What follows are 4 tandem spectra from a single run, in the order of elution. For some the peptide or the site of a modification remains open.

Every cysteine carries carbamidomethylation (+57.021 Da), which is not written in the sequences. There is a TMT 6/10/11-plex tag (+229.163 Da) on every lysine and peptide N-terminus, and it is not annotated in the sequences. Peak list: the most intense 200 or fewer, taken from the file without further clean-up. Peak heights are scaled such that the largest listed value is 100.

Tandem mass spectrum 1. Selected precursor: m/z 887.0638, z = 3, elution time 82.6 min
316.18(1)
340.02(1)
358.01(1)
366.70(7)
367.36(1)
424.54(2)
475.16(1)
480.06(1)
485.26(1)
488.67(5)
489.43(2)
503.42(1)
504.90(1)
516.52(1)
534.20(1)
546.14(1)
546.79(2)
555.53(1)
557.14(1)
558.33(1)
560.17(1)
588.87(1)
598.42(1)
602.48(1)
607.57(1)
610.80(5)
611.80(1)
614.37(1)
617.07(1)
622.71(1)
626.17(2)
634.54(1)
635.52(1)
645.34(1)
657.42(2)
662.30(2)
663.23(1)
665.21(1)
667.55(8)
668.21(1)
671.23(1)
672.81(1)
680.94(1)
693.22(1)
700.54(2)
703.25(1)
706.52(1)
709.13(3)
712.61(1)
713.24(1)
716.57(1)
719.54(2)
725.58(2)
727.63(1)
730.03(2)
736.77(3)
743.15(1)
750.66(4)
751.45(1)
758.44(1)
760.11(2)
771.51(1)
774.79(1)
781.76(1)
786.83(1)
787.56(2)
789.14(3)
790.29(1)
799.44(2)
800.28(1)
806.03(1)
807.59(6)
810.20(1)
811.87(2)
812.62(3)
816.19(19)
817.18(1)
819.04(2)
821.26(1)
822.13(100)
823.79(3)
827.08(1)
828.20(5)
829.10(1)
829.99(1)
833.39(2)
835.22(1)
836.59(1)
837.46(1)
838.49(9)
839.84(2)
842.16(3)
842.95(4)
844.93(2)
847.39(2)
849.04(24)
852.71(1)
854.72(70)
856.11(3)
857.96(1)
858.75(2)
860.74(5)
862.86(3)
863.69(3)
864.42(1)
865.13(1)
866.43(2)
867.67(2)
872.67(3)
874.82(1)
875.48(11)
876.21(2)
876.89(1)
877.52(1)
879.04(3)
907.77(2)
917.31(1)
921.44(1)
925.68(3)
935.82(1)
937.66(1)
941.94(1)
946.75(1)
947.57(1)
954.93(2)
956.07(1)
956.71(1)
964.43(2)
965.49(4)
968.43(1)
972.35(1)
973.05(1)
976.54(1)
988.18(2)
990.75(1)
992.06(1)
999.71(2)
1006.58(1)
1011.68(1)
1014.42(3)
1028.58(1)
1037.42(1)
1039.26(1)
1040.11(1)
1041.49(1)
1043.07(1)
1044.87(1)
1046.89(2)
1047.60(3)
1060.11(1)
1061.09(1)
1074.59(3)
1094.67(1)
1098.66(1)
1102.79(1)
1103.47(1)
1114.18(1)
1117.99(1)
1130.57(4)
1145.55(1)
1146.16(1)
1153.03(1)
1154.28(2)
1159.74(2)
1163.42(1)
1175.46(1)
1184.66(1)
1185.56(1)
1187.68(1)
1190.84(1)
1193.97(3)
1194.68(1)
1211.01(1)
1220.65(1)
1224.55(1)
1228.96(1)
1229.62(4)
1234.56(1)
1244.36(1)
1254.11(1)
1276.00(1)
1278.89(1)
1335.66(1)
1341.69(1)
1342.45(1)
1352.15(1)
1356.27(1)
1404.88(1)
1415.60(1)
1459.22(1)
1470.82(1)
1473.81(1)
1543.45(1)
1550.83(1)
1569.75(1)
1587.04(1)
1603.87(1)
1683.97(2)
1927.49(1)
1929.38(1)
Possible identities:
  ESSESTNT[Phospho]T[Phospho]IEDEDTKVR (medium, 70%)
  ESSES[Phospho]TNTT[Phospho]IEDEDTKVR (very low, 10%)
  ESSEST[Phospho]NTT[Phospho]IEDEDTKVR (very low, 5%)
Source protein: Calcium/calmodulin-dependent protein kinase type II subunit alpha (Camk2a, P11798)
Location: 329-346
Fragment matches under the best match: y4^2 (366.70); y5 (847.39); y5^2 (424.54); y8^2 (610.80); y9^2 (667.55); y7-17 (1074.59); y10-98^2 (709.13); y11-98^2 (799.44); b8-98 (1047.60); precursor-98^3 (854.72)

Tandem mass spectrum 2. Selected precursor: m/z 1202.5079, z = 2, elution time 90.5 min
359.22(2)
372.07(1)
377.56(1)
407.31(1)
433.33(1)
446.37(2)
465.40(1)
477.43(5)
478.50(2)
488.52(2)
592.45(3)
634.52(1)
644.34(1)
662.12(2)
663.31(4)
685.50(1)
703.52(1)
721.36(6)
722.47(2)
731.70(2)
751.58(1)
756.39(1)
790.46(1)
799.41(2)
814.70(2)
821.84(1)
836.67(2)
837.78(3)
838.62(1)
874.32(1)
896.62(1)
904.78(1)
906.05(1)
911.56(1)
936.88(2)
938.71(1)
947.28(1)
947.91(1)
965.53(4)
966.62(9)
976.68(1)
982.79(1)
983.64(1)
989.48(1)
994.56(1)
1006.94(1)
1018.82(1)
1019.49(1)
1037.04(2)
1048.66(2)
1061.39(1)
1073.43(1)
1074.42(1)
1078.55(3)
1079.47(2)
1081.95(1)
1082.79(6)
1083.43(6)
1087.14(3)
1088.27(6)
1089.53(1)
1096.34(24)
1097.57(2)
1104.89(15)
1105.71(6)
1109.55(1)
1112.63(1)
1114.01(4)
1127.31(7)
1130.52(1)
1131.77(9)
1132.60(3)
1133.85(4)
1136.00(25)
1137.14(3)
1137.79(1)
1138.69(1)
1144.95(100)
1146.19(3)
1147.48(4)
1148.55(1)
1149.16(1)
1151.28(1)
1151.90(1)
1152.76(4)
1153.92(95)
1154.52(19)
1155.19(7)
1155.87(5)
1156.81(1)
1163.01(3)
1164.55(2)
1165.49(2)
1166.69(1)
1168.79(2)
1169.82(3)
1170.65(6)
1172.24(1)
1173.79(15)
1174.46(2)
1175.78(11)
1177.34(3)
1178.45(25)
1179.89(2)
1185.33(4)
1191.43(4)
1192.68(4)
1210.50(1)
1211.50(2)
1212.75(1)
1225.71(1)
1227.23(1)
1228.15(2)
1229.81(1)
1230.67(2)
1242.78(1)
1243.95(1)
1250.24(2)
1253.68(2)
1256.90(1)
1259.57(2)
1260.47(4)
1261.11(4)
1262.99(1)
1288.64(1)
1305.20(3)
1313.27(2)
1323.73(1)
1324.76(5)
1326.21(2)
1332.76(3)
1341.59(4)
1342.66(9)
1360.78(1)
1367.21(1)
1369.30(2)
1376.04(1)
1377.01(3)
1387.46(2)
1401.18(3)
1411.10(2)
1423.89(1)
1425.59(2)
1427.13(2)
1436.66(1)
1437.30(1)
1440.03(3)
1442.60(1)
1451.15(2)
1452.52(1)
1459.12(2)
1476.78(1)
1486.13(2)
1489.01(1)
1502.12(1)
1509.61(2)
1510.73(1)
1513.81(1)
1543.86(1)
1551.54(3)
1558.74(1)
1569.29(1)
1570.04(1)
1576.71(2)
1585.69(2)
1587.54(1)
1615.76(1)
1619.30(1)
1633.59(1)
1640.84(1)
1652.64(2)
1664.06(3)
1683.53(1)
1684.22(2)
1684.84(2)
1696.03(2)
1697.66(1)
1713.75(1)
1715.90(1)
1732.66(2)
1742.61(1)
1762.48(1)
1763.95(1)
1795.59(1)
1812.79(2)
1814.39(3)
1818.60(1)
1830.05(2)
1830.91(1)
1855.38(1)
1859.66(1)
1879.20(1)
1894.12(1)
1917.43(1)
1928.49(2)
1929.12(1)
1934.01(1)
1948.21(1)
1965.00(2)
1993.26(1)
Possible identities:
  ESSES[Phospho]TNT[Phospho]TIEDEDTK (very low, 25%)
  ESSES[Phospho]TNTT[Phospho]IEDEDTK (very low, 20%)
  ESSES[Phospho]T[Phospho]NTTIEDEDTK (very low, 10%)
  ESSEST[Phospho]NT[Phospho]TIEDEDTK (very low, 10%)
Fragment matches under the best match: y2 (477.43); y3 (592.45); y4 (721.36); y6 (965.53); y7 (1078.55); b2 (446.37); y9-18 (1342.66); b8-98 (1127.31); b10-98 (1341.59); b11-17 (1551.54); precursor-98^2 (1153.92); y4 13C (722.47); y7 13C (1079.47)

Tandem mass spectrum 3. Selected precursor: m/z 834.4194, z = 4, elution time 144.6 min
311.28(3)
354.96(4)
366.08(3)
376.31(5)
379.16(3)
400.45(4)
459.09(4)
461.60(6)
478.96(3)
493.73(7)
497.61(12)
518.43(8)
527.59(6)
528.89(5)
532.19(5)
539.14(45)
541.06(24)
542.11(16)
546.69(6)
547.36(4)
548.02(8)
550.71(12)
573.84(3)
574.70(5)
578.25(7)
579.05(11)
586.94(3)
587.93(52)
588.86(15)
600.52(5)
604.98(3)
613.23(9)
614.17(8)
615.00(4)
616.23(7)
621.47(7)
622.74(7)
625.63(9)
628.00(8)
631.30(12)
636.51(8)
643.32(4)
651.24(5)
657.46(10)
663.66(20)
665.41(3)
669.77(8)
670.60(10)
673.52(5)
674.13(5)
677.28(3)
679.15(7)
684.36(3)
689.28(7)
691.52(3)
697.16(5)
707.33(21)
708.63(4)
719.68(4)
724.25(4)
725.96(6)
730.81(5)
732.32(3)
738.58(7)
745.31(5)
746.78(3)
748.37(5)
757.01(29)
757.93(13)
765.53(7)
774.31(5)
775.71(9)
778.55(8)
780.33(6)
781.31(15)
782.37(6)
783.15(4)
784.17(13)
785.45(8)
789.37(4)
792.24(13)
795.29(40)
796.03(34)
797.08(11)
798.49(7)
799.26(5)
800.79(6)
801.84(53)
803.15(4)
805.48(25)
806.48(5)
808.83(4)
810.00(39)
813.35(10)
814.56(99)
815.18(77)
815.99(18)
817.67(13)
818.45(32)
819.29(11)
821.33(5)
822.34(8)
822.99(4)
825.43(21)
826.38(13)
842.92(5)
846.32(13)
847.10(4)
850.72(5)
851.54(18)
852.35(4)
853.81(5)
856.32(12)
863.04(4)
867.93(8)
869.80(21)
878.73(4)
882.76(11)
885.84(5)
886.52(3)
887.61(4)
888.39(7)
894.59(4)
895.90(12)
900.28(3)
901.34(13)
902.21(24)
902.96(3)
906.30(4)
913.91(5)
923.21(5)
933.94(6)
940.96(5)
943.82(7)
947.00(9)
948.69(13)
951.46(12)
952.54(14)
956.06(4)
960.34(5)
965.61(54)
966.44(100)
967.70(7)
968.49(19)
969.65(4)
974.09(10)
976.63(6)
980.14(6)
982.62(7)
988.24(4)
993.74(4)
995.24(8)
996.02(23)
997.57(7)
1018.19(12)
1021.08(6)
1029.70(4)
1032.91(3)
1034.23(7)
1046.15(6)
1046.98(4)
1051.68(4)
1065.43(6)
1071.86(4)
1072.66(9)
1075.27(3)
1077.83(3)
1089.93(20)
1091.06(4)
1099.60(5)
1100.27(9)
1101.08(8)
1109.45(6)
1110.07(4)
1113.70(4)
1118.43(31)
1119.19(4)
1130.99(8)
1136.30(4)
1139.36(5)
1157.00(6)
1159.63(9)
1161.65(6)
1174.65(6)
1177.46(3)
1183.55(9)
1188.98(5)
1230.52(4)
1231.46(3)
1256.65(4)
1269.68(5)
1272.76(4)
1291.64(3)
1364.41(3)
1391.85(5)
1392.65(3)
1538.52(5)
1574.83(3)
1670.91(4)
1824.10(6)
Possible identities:
  NLEAVETLGSTS[Phospho]TICSDKTGTLTQNR (low, 40%)
  NLEAVETLGSTST[Phospho]ICSDKTGTLTQNR (very low, 15%)
  NLEAVETLGSTSTICSDKTGT[Phospho]LTQNR (very low, 15%)
  NLEAVETLGST[Phospho]STICSDKTGTLTQNR (very low, 10%)
Fragment matches under the best match: y5 (631.30); y6 (732.32); y7 (789.37); y12^2 (805.48); y17^2 (1089.93); y18^2 (1118.43); y20^3 (817.67); b4 (657.46); b8 (1099.60); b9^2 (579.05); y15-98^2 (947.00); b7-18 (968.49); b14-98^2 (814.56); precursor-98^4 (810.00); b7-18 13C (969.65)

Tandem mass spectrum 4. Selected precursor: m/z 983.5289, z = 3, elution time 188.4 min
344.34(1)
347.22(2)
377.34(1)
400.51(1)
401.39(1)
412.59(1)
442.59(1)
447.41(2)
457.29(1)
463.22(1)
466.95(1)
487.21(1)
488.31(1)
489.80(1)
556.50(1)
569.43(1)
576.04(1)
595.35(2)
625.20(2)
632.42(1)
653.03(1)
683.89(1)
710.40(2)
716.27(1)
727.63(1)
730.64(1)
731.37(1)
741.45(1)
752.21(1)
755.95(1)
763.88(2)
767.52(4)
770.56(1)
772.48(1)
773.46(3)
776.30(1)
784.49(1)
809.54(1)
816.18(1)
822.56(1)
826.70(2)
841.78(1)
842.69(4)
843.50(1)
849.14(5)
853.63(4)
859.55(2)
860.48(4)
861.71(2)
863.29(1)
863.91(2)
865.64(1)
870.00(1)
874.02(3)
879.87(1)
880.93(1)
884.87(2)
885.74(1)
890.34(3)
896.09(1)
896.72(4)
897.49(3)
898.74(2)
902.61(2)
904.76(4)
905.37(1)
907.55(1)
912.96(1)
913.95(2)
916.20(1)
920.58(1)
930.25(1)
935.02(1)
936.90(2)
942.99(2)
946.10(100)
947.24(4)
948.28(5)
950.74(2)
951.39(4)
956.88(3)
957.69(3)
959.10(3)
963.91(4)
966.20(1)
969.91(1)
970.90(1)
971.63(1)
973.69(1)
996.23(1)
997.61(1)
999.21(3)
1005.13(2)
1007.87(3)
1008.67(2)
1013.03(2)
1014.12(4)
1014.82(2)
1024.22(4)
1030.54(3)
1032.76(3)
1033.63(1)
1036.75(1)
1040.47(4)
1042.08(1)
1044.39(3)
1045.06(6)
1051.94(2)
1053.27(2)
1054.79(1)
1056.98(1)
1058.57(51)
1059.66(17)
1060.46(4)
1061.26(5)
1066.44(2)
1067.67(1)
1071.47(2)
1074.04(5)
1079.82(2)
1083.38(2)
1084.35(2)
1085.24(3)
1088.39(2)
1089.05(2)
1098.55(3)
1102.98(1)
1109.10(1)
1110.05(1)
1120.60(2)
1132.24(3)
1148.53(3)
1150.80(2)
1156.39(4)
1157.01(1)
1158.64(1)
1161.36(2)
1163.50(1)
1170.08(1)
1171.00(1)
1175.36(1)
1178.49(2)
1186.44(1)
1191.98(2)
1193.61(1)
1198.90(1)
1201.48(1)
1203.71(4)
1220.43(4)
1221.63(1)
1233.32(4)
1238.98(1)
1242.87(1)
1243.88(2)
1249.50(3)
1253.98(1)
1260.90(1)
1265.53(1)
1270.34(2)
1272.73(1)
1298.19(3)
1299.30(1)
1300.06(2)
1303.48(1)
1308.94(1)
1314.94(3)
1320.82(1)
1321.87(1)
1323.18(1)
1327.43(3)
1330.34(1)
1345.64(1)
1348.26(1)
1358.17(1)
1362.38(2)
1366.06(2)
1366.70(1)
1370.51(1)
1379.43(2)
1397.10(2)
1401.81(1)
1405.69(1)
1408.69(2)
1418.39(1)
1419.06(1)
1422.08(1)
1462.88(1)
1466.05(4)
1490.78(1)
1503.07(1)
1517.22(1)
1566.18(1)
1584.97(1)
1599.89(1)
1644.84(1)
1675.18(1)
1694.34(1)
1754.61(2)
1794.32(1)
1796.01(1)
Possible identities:
  TPVFVSPTPPPPPPPLPSALS[Phospho]TSSLR (very low, 20%)
  TPVFVSPTPPPPPPPLPS[Phospho]ALSTSSLR (very low, 20%)
  TPVFVSPTPPPPPPPLPSALSTS[Phospho]SLR (very low, 20%)
  TPVFVSPTPPPPPPPLPSALSTSS[Phospho]LR (very low, 15%)
Fragment matches under the best match: y10 (1098.55); y18^2 (946.10); b5 (773.46); b6 (860.48); b7 (957.69); b8 (1058.57); b8 13C (1059.66)

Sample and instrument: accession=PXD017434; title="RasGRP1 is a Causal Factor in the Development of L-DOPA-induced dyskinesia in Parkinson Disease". The sample originates from Mus musculus. Experimental condition: material: striatum; treatment: L-DOPA; extract: phosphopeptide enrichment (Fe-NTA). The protein sample was treated with trypsin for digestion. Run on Orbitrap Fusion, fragmented with CID. Fragments were measured at unit resolution, so match them within 0.5 m/z.